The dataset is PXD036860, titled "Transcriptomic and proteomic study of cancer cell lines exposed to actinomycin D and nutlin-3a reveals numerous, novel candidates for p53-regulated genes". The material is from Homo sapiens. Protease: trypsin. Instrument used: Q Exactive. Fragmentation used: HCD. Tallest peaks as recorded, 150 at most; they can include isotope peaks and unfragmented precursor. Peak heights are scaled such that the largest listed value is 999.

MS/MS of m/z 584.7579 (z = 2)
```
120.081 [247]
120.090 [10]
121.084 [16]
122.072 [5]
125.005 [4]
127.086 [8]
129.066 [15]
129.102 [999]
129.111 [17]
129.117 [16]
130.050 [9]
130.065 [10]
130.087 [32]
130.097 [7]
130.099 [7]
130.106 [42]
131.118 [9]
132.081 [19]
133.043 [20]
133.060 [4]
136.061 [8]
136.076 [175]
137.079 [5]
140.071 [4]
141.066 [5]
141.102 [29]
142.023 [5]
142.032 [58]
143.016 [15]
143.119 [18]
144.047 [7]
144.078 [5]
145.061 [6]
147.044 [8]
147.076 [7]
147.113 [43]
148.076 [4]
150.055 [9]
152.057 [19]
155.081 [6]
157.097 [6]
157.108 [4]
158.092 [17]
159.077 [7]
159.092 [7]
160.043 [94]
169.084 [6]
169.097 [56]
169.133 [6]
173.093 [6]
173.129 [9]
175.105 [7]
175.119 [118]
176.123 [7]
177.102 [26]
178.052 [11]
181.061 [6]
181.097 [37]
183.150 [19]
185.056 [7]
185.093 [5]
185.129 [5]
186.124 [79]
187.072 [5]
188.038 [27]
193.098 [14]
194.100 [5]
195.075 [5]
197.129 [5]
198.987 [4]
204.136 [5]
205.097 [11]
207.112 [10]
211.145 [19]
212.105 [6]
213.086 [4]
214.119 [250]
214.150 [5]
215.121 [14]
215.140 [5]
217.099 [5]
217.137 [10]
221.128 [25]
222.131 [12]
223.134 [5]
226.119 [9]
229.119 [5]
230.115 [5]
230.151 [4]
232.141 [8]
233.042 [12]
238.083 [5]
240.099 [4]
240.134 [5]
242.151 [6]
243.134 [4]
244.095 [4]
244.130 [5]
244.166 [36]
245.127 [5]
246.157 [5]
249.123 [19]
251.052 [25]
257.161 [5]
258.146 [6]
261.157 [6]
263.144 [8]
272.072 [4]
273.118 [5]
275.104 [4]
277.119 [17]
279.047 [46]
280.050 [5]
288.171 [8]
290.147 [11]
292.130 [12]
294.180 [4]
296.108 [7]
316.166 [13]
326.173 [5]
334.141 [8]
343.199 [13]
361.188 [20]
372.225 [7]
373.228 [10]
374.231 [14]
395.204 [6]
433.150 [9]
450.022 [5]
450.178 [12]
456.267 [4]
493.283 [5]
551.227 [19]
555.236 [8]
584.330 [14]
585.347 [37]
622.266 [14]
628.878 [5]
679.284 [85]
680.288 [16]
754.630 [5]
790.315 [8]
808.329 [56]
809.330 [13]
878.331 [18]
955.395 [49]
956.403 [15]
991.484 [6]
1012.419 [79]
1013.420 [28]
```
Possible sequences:
1. (cam)-VGFEGATC(cam)DR, probability 85%
Chemical formula: C47H73N15O18S
Theoretical neutral mass: 1167.4979 Da
Explained intensity: 61%
Cleavages seen: 9 of 9
Protein match: Laminin subunit alpha-5 (LAMA5, O15230)
Protein positions: 564-573
Residues the ladder does not order: none
Annotation: 175.119 -> y1+ +R | 290.147 -> y2+ +D | 450.178 -> y3+ +C(cam) | 551.227 -> y4+ +T | 622.266 -> y5+ +A | 679.284 -> y6+ +G | 808.329 -> y7+ +E | 955.395 -> y8+ +F | 1012.419 -> y9+ +G | 157.097 -> b1+ +(cam)-V | 214.119 -> b2+ +G | 361.188 -> b3+ +F | 157.108 -> y1-H2O+ | 158.092 -> y1-NH3+ | 273.118 -> y2-NH3+ | 433.150 -> y3-NH3+ | 790.315 -> y7-H2O+ | 129.102 -> a1+ | 186.124 -> a2+ | 129.066 -> internal-GA | 155.081 -> internal-AT-H2O | 159.077 -> internal-EG-CO | 173.093 -> internal-AT | 177.102 -> internal-GF-CO | 187.072 -> internal-EG | 205.097 -> internal-GF | 212.105 -> internal-GAT-H2O | 230.115 -> internal-GAT | 249.123 -> internal-FE-CO | 277.119 -> internal-FE | 334.141 -> internal-GFE | 120.081 -> imm. F | 133.043 -> imm. C(cam) | 121.084 -> imm. F iso1 | 176.123 -> y1+ iso1 | 215.121 -> b2+ iso1 | 680.288 -> y6+ iso1 | 809.330 -> y7+ iso1 | 956.403 -> y8+ iso1 | 1013.420 -> y9+ iso1